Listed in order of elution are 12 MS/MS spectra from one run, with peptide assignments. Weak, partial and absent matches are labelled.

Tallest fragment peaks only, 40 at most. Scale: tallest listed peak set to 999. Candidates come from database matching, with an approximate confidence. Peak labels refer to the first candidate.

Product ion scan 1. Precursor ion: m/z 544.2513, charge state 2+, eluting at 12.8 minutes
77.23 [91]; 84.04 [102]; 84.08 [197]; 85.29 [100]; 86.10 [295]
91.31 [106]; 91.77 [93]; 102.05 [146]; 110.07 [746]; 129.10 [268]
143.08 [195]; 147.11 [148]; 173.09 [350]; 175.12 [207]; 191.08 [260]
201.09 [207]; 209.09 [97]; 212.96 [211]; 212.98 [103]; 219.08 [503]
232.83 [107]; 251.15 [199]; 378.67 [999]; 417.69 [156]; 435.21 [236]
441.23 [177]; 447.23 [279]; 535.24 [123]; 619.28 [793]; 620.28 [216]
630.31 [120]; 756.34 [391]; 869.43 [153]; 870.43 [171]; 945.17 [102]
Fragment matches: 175.12 is y1+, 447.23 is y4+, 619.28 is y6+, 756.34 is y7+, 378.67 is y7++, 869.43 is y8+, 435.21 is y8++, 219.08 is b2+, 191.08 is a2+, 251.15 is internal-LH, 86.10 is immonium L/I, 110.07 is immonium H, 870.43 is y8+ 13C
Leading candidate: SMLHGDGTNR - 0.99
Mods: none | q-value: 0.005 | Order taken from the database: S1-M2, G5-D6, G7-N9

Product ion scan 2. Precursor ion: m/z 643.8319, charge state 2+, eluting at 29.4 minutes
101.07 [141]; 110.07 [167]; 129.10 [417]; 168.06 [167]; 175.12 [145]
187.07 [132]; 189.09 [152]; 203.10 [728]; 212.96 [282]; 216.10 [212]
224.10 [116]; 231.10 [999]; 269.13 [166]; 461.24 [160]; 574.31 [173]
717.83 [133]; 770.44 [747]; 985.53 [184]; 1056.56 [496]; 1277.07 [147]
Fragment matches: 461.24 is y4+, 574.31 is y5+, 770.44 is y7+, 985.53 is y10+, 1056.56 is y11+, 231.10 is b2+, 129.10 is y1-H2O+, 203.10 is a2+, 187.07 is internal-GE, 216.10 is internal-AGS, 101.07 is immonium Q
Leading candidate: TEAGSAPVLGEQK - 0.90
Mods: none | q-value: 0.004 | Order taken from the database: T1-E2, G4-A6, P7-V8, G10-K13

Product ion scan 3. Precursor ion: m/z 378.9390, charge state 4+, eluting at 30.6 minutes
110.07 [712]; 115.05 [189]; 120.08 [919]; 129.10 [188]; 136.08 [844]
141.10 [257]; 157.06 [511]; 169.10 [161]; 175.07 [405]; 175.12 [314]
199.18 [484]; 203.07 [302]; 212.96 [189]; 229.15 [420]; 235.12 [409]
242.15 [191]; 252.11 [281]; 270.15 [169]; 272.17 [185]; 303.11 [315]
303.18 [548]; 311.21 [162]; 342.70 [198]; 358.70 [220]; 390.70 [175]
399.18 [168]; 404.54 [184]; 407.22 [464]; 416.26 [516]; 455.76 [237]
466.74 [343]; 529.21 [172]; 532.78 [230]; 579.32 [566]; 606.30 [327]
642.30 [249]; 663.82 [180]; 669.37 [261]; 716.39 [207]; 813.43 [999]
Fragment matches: 175.12 is y1+, 303.18 is y3+, 416.26 is y4+, 579.32 is y5+, 716.39 is y6+, 358.70 is y6++, 813.43 is y7+, 407.22 is y7++, 532.78 is y9++, 606.30 is y10++, 404.54 is y10+++, 663.82 is y11++, 399.18 is b7++, 169.10 is b2-H2O+, 175.07 is internal-SD-CO, 203.07 is internal-SD, 242.15 is internal-LAG, 252.11 is internal-NH, 110.07 is immonium H, 120.08 is immonium F, 136.08 is immonium Y
Leading candidate: VSDFNHPHYLAGR - 0.99
Mods: none | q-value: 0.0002 | Order taken from the database: V1-S2, N5-H6, A11-G12

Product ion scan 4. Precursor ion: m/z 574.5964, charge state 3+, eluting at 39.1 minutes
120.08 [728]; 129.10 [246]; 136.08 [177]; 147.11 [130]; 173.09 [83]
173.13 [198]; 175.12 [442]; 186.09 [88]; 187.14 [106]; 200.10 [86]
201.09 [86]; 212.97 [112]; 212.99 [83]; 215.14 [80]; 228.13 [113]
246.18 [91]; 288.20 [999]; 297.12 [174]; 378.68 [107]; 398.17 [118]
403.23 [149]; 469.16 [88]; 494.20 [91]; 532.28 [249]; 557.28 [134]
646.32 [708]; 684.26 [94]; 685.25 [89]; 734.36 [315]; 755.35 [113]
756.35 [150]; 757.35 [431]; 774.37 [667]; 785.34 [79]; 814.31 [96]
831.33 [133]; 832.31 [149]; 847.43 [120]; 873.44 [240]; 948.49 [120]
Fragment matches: 175.12 is y1+, 288.20 is y2+, 403.23 is y3+, 532.28 is y4+, 646.32 is y5+, 774.37 is y6+, 873.44 is y7+, 757.35 is y6-NH3+, 378.68 is y6-H2O++, 297.12 is b3-H2O+, 398.17 is b4-H2O+, 684.26 is b7-H2O+, 831.33 is b8-H2O+, 832.31 is b8-NH3+, 186.09 is internal-GQ, 228.13 is internal-VQ, 120.08 is immonium F
Leading candidate: EGQTNN[Deamidated]GFVQNEDIR - 0.70 or EGQTN[Deamidated]NGFVQNEDIR - 0.20

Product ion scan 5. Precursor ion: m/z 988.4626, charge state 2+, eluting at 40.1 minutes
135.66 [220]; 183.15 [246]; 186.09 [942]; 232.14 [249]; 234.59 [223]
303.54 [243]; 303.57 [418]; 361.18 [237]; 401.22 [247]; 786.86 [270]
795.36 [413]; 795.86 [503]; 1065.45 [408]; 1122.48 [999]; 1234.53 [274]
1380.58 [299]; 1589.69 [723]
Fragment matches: 232.14 is y2+, 361.18 is y3+, 1065.45 is y9+, 1122.48 is y10+, 1589.69 is y14+, 795.36 is y14++, 186.09 is b2+, 786.86 is y14-NH3++, 795.86 is y14++ 13C
Leading candidate: GQISPIEQGPNDNTYEGR selected as M+1 - 0.90
Mods: none | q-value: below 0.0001 | Order taken from the database: G1-Q2, I3-S4, P5-Q8, P10-Y15, G17-R18

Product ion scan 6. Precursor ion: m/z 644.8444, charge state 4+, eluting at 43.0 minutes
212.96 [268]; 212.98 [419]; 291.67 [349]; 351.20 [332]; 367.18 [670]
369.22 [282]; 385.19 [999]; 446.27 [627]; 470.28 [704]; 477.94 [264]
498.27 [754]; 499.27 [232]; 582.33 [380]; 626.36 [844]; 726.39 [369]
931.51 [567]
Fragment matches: 582.33 is y6+, 291.67 is y6++, 726.39 is y8+, 931.51 is b10+
Leading candidate: AAPRPAPAAQPPAMAPPSAVGSPAAAPR selected as M+1 - 0.60 or anything else - 0.40

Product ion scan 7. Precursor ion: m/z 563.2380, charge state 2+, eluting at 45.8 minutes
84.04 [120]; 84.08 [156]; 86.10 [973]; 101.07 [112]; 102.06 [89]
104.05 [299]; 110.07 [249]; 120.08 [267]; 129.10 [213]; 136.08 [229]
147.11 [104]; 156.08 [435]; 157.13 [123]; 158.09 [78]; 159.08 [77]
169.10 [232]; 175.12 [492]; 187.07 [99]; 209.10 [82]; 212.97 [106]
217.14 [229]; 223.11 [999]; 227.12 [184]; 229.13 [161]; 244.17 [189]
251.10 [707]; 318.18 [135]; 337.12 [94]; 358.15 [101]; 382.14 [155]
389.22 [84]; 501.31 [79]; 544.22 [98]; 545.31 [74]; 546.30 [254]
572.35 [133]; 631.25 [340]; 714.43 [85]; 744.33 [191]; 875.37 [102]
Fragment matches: 156.08 is y1+, 227.12 is y2+, 358.15 is y3+, 544.22 is y5+, 631.25 is y6+, 744.33 is y7+, 875.37 is y8+, 251.10 is b2+, 382.14 is b3+, 209.10 is y2-H2O+, 223.11 is a2+, 159.08 is internal-SA, 187.07 is internal-AD, 86.10 is immonium L/I, 104.05 is immonium M, 110.07 is immonium H, 136.08 is immonium Y
Leading candidate: SYMISADMAH - 0.99
Mods: none | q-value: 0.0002 | Order taken from the database: S1-Y2, A6-D7

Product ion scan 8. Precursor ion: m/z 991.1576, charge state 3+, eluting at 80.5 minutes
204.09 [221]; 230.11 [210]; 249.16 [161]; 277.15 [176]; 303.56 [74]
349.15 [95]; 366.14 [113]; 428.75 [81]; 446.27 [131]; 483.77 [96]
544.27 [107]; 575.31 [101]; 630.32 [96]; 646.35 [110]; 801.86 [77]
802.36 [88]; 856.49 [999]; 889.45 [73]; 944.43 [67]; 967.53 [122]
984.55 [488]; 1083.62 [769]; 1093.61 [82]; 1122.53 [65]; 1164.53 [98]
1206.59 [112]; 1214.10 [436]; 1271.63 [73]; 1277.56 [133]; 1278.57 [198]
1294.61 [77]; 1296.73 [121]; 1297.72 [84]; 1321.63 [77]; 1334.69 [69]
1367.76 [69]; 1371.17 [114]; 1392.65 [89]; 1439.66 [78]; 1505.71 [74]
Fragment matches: 1206.59 is y10+, 1321.63 is y11+, 1392.65 is y12+, 1505.71 is y13+, 1214.10 is y22++, 1371.17 is y25++, 230.11 is b2+, 544.27 is b5+
Leading candidate: TQSNLPTSLEGLSHLADVDLSC[Propionamide]NDLTR selected as M+1 - 0.60 or anything else - 0.40

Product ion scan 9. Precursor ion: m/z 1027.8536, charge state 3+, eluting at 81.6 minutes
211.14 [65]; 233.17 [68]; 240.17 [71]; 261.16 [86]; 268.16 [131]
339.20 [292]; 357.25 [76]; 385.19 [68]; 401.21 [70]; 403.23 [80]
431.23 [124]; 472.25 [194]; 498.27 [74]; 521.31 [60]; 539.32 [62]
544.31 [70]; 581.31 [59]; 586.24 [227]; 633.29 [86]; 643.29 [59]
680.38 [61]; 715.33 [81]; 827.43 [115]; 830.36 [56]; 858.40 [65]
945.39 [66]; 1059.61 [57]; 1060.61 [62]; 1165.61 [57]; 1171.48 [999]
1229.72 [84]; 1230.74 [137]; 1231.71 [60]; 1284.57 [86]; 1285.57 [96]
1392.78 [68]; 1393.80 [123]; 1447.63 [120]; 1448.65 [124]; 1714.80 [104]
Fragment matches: 401.21 is y3+, 472.25 is y4+, 715.33 is y6+, 830.36 is y7+, 945.39 is y8+, 1171.48 is y10+, 586.24 is y10++, 1284.57 is y11+, 1447.63 is y12+, 1714.80 is y15+, 539.32 is b5+, 521.31 is b5-H2O+, 211.14 is internal-LP, 268.16 is internal-PGI, 339.20 is internal-PLQ, 385.19 is internal-PGMV, 431.23 is internal-PGIY, 498.27 is internal-PGMVI, 544.31 is internal-PGIYI, 1285.57 is y11+ 13C
Leading candidate: SLPLQPGMVITVEPGIYIPEDDQDAPER selected as M+2 - 0.90
Mods: none | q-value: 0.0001 | Order taken from the database: S1-Q5, P6-E13, P14-I16, P19-E20, Q23-D24, P26-R28

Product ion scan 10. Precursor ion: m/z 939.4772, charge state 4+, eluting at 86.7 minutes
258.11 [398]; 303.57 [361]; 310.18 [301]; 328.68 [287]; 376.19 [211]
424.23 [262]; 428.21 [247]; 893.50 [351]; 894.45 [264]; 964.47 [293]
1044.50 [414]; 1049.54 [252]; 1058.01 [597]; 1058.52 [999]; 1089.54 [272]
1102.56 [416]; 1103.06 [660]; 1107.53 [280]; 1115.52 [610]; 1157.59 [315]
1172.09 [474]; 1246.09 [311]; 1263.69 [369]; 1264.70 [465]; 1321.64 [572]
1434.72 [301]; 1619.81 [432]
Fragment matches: 310.18 is y2+, 1044.50 is y8+, 1157.59 is y9+, 1619.81 is y13+, 1058.01 is y18++, 1115.52 is y19++, 893.50 is b10+, 1263.69 is b13+, 258.11 is internal-AGE, 376.19 is internal-FLD, 428.21 is internal-GLQE, 1058.52 is y18++ 13C, 1264.70 is b13+ 13C
Leading candidate: LVGVGPEALGLQEFLDGGYFAGELYLDESKQFYK selected as M+2 - 0.60 or anything else - 0.40

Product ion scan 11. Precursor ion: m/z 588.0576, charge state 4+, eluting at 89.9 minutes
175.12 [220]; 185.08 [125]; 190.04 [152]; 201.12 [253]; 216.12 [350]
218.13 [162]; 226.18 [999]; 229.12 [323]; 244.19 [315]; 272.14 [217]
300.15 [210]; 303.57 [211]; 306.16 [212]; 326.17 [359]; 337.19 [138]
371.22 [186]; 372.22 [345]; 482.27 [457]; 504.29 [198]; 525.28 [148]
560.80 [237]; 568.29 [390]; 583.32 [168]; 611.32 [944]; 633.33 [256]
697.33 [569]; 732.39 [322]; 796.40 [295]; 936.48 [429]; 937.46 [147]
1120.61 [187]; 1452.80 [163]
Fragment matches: 175.12 is y1+, 568.29 is y4+, 697.33 is y5+, 796.40 is y6+, 272.14 is b2+, 482.27 is b4+, 611.32 is b5+, 306.16 is b5++, 936.48 is b8+, 525.28 is b9++, 1120.61 is b10+, 560.80 is b10++, 504.29 is y4-CH4SO+, 633.33 is y5-CH4SO+, 583.32 is a5+, 201.12 is internal-LD-CO, 229.12 is internal-LD, 300.15 is internal-DLA, 326.17 is internal-PLD
Leading candidate: DRPIEPLDLAVFWVEFVM[Oxidation]R selected as M+1 - 0.99
Mods: oxidation on M18 | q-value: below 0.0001 | Order taken from the database: D1-R2, P3-I4, P6-D8, V11-W13, F16-M18

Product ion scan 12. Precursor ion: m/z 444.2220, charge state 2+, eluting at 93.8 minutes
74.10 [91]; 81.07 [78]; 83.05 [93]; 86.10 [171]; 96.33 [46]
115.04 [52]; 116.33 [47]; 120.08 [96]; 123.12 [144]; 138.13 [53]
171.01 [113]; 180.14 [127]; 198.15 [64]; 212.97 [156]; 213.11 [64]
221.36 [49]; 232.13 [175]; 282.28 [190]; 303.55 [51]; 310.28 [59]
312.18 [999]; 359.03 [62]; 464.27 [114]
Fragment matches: nothing assigned
Leading candidate: unassigned

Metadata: Sample source (organism): Bos taurus. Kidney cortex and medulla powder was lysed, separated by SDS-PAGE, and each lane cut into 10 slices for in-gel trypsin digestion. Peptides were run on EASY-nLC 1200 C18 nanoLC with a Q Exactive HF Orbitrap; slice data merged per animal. Recorded for this sample: strain: German Holstein; material: kidney cortex and medulla; medium: total mixed ration, 15% crude protein. The sample was digested using trypsin. MS/MS acquired on Q Exactive HF.